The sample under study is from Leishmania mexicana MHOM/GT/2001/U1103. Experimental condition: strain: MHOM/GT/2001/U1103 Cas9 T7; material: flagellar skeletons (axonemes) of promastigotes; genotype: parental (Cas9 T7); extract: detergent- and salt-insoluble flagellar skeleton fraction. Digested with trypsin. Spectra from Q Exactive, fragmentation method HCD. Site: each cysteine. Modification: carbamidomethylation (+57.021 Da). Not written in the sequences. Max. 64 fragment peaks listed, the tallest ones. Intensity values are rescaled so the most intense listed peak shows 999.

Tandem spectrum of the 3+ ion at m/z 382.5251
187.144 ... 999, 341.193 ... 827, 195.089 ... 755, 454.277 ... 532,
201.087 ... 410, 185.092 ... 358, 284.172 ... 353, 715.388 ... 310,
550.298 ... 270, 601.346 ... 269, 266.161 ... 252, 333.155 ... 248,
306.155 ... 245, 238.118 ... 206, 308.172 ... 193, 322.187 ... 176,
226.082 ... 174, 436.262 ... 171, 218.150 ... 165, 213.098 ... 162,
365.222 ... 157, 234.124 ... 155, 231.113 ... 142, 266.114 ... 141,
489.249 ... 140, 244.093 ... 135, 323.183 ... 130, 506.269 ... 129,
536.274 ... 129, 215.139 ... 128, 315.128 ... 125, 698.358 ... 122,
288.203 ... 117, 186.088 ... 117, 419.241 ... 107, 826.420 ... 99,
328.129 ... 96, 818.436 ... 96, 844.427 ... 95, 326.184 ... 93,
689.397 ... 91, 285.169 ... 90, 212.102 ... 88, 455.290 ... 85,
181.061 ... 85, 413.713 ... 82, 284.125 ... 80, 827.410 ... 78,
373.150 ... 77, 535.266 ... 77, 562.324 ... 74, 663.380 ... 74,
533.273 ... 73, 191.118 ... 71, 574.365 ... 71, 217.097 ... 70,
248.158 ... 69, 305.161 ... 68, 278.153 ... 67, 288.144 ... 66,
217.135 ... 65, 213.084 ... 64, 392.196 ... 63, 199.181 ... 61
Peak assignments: 284.17 (y(2) +HK), 341.19 (y(3) +G), 454.28 (y(4) +L), 601.35 (y(5) +F), 715.39 (y(6) +N), 844.43 (y(7) +E), 266.16 (y(2)-18), 323.18 (y(3)-18), 698.36 (y(6)-17), 826.42 (y(7)-18), 827.41 (y(7)-17), 413.71 (y(7)-18(2+)), 213.08 (b(2)-18), 284.13 (b(3)-18), 308.17 (int(LGH)), 315.13 (int(AEN))
Interpretation: ETAENFLGHK
P(correct): 0.99
Other candidates: nothing close
Modifications: none | Precursor error: +1.9 ppm | Cleavages seen: 6 of 9 | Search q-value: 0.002 | Order taken from the database: E1-A3, H9-K10